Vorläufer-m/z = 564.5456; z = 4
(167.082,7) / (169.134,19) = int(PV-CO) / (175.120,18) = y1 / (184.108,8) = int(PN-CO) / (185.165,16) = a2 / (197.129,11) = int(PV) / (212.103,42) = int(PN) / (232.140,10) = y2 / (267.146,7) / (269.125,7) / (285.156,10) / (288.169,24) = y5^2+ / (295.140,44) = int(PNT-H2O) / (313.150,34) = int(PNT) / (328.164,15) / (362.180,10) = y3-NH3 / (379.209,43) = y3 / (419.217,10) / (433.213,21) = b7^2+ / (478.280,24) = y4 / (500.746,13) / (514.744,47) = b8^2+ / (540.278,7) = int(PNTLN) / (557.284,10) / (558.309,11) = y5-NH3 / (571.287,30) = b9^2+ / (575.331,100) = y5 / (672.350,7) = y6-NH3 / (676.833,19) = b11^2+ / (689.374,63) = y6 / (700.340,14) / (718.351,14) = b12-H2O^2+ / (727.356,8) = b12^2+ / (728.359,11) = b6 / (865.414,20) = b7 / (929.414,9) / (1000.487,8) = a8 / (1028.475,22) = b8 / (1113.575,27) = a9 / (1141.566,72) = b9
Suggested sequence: VIEDRDHYIPNTLNPVFGR 0.99
Formula: C101H155N29O30
Calculated mass: 2254.1495 Da
Cleavages seen: 12 of 18
From protein: Myoferlin (Myof, Q69ZN7)
Order not shown by the fragments: V1-D6, P10-N11

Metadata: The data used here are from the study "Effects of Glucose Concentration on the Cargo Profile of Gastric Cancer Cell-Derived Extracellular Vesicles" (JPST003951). The sample analysed here came from Mus musculus. Conditions of this sample: strain: GAN-KP gastric cancer cells; material: extracellular vesicles from conditioned medium. Protease used: trypsin. Which instrument? Q Exactive.